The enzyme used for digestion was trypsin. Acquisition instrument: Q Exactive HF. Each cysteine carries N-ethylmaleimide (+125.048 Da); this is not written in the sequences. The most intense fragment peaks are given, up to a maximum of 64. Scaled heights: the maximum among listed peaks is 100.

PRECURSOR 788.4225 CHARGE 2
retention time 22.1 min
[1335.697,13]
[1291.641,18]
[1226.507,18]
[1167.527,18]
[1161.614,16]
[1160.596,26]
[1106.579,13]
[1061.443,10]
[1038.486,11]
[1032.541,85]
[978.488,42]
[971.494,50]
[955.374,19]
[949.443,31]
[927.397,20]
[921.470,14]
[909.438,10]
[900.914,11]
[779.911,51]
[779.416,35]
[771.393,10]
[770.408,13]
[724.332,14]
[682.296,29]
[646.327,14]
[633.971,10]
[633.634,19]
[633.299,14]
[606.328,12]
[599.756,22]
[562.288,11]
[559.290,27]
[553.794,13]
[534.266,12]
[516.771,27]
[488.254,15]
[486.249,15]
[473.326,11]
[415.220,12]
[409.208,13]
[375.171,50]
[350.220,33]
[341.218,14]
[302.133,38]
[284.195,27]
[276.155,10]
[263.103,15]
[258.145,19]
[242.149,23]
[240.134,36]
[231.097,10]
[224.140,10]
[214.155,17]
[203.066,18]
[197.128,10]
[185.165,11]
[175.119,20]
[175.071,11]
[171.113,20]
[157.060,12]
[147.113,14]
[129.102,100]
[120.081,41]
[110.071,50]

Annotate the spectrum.
147.113 y1, 276.155 y2, 921.470 y8, 978.488 y9, 1106.579 y10, 553.794 y10++, 242.149 b2, 341.218 b3, 129.102 y1-H2O, 258.145 y2-H2O, 224.140 b2-H2O, 214.155 a2, 779.416 prec-H2O++, 779.911 prec-NH3++

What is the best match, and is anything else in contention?
#1 QLVEKGPQYGTVEK (99%)
Looks chimeric with: VLHGAQTSDEEKDF/2 at m/z 788.36, with 350.220 b3, 409.208 y3, 909.438 b9, 1038.486 b10, 1167.527 b11